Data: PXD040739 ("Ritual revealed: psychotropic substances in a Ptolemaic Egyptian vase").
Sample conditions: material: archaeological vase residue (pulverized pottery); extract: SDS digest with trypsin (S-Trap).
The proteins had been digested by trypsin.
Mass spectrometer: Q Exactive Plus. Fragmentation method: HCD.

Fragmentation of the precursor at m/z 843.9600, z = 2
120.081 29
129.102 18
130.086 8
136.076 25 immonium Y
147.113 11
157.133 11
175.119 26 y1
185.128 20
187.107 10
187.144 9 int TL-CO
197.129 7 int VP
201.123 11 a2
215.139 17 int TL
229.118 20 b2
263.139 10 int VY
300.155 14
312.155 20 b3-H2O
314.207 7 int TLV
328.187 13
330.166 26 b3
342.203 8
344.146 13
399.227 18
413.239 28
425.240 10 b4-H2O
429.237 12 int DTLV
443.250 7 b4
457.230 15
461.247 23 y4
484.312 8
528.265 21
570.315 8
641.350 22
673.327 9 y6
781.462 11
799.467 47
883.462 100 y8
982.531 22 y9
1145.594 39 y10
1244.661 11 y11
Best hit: LDTLVYVPLPDQASR (very strong)
Monoisotopic mass: 1685.8988 Da
Mass error: +3.9 ppm
Explained intensity: 55%
Bonds covered: 9 of 14
Precursor neutral mass: 1685.905 Da